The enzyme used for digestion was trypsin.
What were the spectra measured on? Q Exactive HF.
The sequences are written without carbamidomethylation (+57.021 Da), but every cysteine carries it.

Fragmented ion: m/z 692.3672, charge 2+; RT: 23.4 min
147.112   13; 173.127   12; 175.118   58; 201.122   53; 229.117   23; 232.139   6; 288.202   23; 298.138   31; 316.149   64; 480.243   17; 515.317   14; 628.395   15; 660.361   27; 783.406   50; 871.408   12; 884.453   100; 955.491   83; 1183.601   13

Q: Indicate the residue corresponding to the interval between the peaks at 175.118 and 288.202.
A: Gap: 113.084 | Match: leucine or isoleucine (L/I) | Residue mass: 113.084

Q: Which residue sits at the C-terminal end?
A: The residue is arginine (R).

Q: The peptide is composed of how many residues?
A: Residue count: 13.

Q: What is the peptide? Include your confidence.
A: VTDLATGTAHEIR
P(correct): 99%

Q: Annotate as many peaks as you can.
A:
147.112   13 unassigned; 173.127   12 a2; 175.118   58 y1; 201.122   53 b2; 229.117   23 internal-DL; 232.139   6 unassigned; 288.202   23 y2; 298.138   31 b3-H2O; 316.149   64 b3; 480.243   17 unassigned; 515.317   14 unassigned; 628.395   15 unassigned; 660.361   27 unassigned; 783.406   50 y7; 871.408   12 unassigned; 884.453   100 y8; 955.491   83 y9; 1183.601   13 y11

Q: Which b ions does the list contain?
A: b2 and b3.

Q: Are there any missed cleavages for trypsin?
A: It has none.